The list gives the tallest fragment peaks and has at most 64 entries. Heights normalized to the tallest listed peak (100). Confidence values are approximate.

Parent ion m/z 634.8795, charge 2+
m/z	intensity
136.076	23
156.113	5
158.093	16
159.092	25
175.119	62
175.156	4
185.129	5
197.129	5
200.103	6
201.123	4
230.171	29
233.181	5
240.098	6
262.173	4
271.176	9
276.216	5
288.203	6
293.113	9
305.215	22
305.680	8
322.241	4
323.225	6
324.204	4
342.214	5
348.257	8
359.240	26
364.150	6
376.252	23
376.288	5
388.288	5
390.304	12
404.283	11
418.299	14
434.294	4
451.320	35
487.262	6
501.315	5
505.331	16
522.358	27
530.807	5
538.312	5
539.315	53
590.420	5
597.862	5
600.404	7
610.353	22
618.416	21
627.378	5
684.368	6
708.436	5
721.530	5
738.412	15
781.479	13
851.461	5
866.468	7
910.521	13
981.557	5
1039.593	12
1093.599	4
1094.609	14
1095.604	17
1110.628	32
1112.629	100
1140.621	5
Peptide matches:
1. (+304.21)-LSIYEALR - 99%
PTMs: a TMTpro tag on the N-terminus | Elemental formula: C52[13C]7H98N12[15N]2O16 | Theoretical neutral mass: 1267.7461 Da | Measured neutral mass: 1267.744 Da | Residues whose order the peaks leave open: none
Peak labels: 136.08 [Imm-Y], 158.09 [y1-NH3], 175.12 [y1], 271.18 [y2-NH3], 288.20 [y2], 305.22 [tag ion], 342.21 [y3-NH3], 359.24 [y3], 364.15 [YEA internal], 390.30 [a1], 418.30 [b1], 505.33 [b2], 590.42 [a3], 600.40 [b3-H2O], 618.42 [b3], 781.48 [b4], 851.46 [y7], 910.52 [b5], 981.56 [b6]

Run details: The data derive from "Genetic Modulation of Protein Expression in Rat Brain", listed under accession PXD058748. The sample originates from Rattus norvegicus. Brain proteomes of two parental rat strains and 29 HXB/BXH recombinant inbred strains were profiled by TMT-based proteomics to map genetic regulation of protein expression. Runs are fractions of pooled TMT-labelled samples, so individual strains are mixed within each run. Sample details: material: whole brain. Proteins were cut into peptides with trypsin. Acquired on Orbitrap Fusion with HCD.